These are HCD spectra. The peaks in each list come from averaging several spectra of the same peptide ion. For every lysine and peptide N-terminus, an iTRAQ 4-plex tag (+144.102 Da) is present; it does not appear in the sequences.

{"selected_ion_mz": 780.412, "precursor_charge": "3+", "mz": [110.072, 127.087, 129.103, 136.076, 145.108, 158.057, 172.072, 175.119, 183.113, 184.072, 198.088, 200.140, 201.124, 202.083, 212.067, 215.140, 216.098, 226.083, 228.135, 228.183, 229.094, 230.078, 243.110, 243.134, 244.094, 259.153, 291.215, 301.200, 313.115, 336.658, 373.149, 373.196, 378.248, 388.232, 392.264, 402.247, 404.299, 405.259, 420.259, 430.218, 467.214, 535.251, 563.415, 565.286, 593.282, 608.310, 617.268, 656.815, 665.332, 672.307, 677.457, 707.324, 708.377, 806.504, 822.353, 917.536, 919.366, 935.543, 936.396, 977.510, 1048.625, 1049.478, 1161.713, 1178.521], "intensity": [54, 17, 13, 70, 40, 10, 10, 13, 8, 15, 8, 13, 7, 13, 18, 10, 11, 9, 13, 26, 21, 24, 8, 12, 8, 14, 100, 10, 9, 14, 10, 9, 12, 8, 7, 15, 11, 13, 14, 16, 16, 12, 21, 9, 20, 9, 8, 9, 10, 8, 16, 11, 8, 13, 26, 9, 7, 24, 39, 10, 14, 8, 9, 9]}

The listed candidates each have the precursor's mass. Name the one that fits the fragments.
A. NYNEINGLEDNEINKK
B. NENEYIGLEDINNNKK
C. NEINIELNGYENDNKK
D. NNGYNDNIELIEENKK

D, that is, NNGYNDNIELIEENKK. Series b and y, matched ions: 4 for A, 4 for B, 4 for C and 16 for D.

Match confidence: 0.99
Fragment matches:
136.076 imm. Y
145.108 cleaved tag
172.072 internal-NG
200.140 internal-NI-CO
202.083 internal-ND-CO
215.140 internal-IE-CO
216.098 internal-EN-CO
226.083 internal-EN-H2O
228.135 internal-NI
230.078 internal-ND
243.134 internal-IE
244.094 internal-EN
259.153 b1
291.215 y1
373.196 b2
430.218 b3
563.415 y2
565.286 a4
593.282 b4
677.457 y3
707.324 b5
806.504 y4
822.353 b6
917.536 y5-H2O
919.366 b7-NH3
935.543 y5
936.396 b7
1048.625 y6
1049.478 b8
1161.713 y7
1178.521 b9